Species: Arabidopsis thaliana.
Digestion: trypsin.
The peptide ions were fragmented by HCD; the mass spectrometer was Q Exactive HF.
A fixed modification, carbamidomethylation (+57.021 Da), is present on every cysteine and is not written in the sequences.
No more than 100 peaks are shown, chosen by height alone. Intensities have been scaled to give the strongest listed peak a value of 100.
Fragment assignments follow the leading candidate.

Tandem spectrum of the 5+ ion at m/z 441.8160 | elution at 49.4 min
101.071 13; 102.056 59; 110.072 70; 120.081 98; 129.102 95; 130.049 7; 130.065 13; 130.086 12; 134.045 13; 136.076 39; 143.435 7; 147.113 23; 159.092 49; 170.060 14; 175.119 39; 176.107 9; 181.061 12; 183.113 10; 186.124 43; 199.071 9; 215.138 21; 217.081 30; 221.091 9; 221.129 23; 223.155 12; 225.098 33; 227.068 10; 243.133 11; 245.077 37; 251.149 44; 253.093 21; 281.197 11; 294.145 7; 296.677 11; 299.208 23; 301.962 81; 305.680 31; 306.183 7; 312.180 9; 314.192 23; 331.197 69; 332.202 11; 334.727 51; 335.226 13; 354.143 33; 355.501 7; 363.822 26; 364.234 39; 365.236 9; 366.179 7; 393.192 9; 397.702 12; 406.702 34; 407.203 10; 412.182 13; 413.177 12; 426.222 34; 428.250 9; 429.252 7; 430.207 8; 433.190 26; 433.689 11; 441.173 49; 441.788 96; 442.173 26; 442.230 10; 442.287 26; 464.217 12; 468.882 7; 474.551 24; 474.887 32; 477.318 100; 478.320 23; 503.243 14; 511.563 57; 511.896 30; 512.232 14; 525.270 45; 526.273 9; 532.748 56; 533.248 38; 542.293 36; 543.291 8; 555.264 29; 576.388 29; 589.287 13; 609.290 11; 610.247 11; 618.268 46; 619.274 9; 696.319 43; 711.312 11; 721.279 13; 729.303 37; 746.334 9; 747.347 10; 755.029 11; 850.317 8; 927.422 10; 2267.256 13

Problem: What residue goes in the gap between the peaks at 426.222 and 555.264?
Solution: The gap is 129.042, which matches glutamate (E), residue mass 129.043.

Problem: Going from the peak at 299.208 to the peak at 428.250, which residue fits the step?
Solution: It works out to 129.042, which fits glutamate (E) (residue mass 129.043).

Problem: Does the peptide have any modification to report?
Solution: Negative.

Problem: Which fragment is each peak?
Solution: imm(H) 110.072 | imm(E) 102.056 | y8²⁺ 532.748 | b5-NH3 525.270 | b2 186.124 | y1 175.119 | y8²⁺ 13C 533.248 | b5 542.293 | y6²⁺ 406.702 | y3 426.222 | y11³⁺ 13C 474.887 | y4 555.264 | y11³⁺ 474.551 | b3 299.208 | y9²⁺ 589.287 | y6-H2O²⁺ 397.702 | y7²⁺ 464.217 | b3-H2O 281.197 | y7 927.422 | y6²⁺ 13C 407.203 | y2 312.180 | y9³⁺ 393.192 | b4 428.250 | b5-NH3 13C 526.273 | internal-LHD 366.179 | y8³⁺ 355.501

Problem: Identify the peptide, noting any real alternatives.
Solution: GKIENLEDELHDEKENHR (0.99)

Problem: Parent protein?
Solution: Filament-like plant protein 4 (FPP4, Q0WSY2), residues 813 to 830; number of other genes with the same peptide: 3.